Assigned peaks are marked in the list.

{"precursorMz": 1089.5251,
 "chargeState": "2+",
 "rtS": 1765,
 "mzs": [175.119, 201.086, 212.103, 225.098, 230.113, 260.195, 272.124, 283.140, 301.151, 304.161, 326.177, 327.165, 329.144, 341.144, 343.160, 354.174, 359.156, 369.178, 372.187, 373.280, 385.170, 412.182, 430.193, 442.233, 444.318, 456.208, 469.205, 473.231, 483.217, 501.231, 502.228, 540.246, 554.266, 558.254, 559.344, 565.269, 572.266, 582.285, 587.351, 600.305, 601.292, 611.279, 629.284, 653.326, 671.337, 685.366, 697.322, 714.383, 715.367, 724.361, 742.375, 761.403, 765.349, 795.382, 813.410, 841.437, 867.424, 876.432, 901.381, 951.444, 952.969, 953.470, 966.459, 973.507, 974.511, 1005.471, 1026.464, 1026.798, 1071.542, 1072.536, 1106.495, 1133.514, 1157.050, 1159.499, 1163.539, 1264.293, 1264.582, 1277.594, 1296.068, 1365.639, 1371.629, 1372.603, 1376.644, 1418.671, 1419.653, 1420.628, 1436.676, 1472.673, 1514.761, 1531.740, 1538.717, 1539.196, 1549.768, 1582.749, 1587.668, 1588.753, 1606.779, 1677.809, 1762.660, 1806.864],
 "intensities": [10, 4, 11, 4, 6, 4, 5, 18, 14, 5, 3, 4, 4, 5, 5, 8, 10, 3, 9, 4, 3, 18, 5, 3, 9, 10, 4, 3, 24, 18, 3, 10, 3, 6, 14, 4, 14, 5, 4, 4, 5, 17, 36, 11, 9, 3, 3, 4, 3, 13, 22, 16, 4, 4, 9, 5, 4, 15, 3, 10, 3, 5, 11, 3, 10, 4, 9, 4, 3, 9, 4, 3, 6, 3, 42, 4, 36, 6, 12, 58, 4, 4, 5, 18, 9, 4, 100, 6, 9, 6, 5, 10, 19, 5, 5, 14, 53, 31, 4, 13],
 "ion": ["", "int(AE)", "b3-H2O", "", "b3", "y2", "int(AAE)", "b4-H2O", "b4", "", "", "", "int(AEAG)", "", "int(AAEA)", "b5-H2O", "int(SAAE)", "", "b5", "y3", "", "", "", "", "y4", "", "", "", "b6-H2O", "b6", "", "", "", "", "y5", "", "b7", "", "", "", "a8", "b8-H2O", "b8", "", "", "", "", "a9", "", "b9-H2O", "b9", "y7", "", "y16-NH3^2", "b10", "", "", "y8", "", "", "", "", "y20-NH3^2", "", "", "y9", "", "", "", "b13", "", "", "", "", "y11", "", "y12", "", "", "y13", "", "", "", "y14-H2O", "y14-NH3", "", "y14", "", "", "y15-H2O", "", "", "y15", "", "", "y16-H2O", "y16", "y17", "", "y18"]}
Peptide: AASAAEAGIATTGTEDSDDALLK (prob. 99%)
Chemical formula: C89H148N24O39
Calculated monoisotopic mass: 2177.0336 Da
Matched intensity: 70%
Bond coverage: 18 of 22
Order not fixed by the main ion series: A1-S3, S17-D18, L22-K23

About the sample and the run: The sample was sourced from Homo sapiens. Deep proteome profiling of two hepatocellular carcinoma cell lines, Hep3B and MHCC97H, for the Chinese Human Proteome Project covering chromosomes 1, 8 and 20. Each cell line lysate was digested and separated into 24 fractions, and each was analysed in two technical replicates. Experimental condition: run type: fraction series; strain: Hep3B; material: cells; health: hepatocellular carcinoma; method: Q Exactive, data-dependent LC-MS/MS; fraction: fraction 18. Fragmentation mode: HCD.